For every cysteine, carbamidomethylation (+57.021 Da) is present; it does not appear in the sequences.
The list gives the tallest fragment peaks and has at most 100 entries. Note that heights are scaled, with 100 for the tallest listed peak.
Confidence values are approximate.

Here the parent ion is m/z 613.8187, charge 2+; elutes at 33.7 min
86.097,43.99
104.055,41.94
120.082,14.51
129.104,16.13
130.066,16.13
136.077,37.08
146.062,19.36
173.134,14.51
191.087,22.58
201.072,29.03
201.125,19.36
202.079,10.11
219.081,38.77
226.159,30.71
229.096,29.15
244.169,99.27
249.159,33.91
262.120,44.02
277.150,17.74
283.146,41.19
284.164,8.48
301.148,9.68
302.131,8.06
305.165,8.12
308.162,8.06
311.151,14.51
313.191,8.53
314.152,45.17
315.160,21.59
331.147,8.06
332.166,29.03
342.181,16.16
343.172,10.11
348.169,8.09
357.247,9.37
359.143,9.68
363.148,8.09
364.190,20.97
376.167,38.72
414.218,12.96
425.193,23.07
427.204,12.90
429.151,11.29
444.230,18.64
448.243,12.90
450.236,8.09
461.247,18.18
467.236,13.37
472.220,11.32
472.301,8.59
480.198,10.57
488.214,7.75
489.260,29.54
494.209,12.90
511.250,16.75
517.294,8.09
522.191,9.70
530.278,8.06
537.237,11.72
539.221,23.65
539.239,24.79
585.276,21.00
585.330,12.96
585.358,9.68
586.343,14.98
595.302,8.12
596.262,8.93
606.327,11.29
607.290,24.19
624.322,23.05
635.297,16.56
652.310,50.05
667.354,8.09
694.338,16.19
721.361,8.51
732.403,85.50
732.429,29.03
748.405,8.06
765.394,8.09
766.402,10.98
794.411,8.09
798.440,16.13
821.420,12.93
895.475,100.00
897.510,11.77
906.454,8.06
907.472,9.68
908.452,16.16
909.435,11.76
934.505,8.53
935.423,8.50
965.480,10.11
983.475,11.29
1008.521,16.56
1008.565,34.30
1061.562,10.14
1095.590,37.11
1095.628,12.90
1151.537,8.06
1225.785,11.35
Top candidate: MSLYFNNIPK
Confidence in the match: high
Formula: C57H87N13O15S; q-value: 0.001; Measured neutral mass: 1225.623 Da
Fragment assignments:
86.10 Imm-L/I
104.06 Imm-M
120.08 Imm-F
129.10 y1-H2O
136.08 Imm-Y
191.09 a2
201.07 b2-H2O
219.08 b2
226.16 y2-H2O
244.17 y2
314.15 b3-H2O
332.17 b3
342.18 internal NNI
357.25 y3
364.19 internal SLY
376.17 internal FNN
448.24 y7++
585.33 y5
732.40 y6
895.48 y7
965.48 b8-H2O
983.48 b8
1008.57 y8
1095.59 y9

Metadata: Sample species: Schistosoma haematobium. Sample details: run type: fraction series; strain: Egyptian strain; extract: OFFGEL fraction, trypsin digest; fraction: 21. Peptides were produced with trypsin as the protease. Measured on TripleTOF 5600.